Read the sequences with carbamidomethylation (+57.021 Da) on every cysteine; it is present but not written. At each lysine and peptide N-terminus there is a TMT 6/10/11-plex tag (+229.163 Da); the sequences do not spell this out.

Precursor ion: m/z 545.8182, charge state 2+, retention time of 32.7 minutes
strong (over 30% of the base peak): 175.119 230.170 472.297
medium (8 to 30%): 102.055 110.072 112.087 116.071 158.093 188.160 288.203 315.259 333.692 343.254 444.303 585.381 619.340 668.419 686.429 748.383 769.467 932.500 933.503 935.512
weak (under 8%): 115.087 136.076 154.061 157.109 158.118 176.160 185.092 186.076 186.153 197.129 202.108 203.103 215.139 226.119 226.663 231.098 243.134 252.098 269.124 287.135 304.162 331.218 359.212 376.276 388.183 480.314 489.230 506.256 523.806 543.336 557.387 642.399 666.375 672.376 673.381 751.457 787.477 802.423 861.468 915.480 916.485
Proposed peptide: LQ(deam)LTTER 99%
Modifications: deamidation on Q2
Monoisotopic mass: 1089.6233 Da
From protein: Cullin-5 (Cul5, Q9D5V5)
Order not shown by the fragments: none
Annotated peaks: 175.12 = y1 +R, 304.16 = y2 +E, 506.26 = y4 +TT, 619.34 = y5 +L, 748.38 = y6 +Q(deam), 343.25 = b1 +L, 472.30 = b2 +Q(deam), 585.38 = b3 +L, 686.43 = b4 +T, 787.48 = b5 +T, 157.11 = y1-H2O, 158.09 = y1-NH3, 287.14 = y2-NH3, 388.18 = y3-NH3, 489.23 = y4-NH3, 668.42 = b4-H2O, 769.47 = b5-H2O, 315.26 = a1, 444.30 = a2, 557.39 = a3, 185.09 = internal TT-H2O, 197.13 = internal LT-H2O, 203.10 = internal TT, 215.14 = internal LT, 231.10 = internal TE, 243.13 = internal Q(deam)L, 102.06 = Imm-E, 112.09 = Imm-R-NH3, 230.17 = tag ion

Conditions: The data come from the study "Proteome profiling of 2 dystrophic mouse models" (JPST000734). The sample was sourced from Mus musculus. Sample conditions: strain: C57BL/6 background; material: tibialis anterior muscle; health: mixed: healthy and Duchenne muscular dystrophy models; time: 80 weeks of age; multiplexed genotypes: wild type, mdx, mdx52 (3 mice each); fraction: IEF fraction 47. Enzyme: trypsin. Fragmentation by HCD; spectra measured on Q Exactive.